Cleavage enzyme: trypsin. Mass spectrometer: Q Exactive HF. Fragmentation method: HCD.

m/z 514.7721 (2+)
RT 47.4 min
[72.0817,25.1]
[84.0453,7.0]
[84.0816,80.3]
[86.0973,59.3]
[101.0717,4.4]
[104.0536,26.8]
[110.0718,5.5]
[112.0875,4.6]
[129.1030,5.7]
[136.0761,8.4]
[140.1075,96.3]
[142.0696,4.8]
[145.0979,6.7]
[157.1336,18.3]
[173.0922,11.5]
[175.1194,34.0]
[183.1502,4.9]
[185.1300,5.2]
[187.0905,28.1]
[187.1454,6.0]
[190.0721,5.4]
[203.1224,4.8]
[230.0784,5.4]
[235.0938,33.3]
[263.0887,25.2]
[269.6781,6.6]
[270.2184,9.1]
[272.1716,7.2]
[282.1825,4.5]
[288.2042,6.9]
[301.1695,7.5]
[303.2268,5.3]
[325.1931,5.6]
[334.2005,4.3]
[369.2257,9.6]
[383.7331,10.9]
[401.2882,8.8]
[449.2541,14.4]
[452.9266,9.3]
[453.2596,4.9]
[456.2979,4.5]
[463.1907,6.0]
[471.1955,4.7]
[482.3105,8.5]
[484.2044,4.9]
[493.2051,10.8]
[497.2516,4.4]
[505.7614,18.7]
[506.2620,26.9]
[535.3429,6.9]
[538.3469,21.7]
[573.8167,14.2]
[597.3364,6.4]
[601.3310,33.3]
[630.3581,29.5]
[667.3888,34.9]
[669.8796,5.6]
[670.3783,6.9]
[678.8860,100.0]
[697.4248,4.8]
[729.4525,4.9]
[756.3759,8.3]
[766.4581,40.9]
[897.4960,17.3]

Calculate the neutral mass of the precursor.
That works out to 1027.530 Da: (m/z − 1.00728) × 2.

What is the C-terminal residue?
The residue is arginine (R).

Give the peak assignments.
y1+	175.1194
y2+	288.2042
y3+	401.2882
y4+	538.3469
y4++	269.6781
y5+	667.3888
y5++	334.2005
y6+	766.4581
y6++	383.7331
y7+	897.4960
y7++	449.2541
b2+	263.0887
y5-H2O++	325.1931
a2+	235.0938
parent-NH3++	506.2620
imm. V	72.0817
imm. E-H2O	84.0453
imm. L/I	86.0973
imm. M	104.0536
imm. H	110.0718
imm. R-NH3	112.0875

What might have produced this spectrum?
MMVEHLLR, confident, 99%